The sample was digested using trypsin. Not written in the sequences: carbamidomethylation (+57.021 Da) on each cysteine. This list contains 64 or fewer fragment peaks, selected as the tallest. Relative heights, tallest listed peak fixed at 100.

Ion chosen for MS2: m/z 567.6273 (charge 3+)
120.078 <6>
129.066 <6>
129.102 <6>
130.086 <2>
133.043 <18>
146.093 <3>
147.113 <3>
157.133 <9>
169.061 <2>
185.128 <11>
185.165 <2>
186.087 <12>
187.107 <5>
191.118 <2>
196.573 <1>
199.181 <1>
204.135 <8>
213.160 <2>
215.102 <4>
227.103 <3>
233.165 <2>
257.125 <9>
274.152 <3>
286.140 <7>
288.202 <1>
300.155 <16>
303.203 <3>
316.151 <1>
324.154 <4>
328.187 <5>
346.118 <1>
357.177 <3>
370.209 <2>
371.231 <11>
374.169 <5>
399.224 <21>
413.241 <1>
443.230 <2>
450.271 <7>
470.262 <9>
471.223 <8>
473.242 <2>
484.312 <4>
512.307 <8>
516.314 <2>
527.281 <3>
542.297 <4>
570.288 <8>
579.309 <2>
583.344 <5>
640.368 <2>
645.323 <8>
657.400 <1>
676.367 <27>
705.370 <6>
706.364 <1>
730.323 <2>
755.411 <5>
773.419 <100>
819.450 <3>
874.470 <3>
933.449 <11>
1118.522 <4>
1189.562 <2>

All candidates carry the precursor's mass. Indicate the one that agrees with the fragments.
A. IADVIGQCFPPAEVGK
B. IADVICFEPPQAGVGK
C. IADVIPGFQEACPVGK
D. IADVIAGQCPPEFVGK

Answer: D
Matched fragment ions of the b and y series: 8 for A, 8 for B, 8 for C and 16 for D.

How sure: firm
Assignments: 773.419 y7, 676.367 y6, 399.224 b4, 133.043 C(cam) immonium, 300.155 b3, 186.087 internal GQ, 185.128 b2, 371.231 a4, 933.449 y8, 157.133 a2, 257.125 internal AGQ, 570.288 internal PPEFV, 512.307 b5, 471.223 internal PPEF, 204.135 y2, 286.140 internal ADV, 450.271 y4, 129.066 internal AG, 129.102 y1-H2O, 755.411 y7-H2O, 328.187 internal DVI, 583.344 b6, 374.169 internal PEF, 187.107 y2-NH3, 484.312 a5, 324.154 internal PPE, 1118.522 y10, 215.102 internal DV, 147.113 y1, 303.203 y3, 227.103 internal PE, 640.368 b7, 473.242 internal PEFV, 185.165 internal VI-CO, 130.086 y1-NH3, 213.160 internal VI, 579.309 y5, 1189.562 y11, 370.209 internal IAGQ, 346.118 internal GQC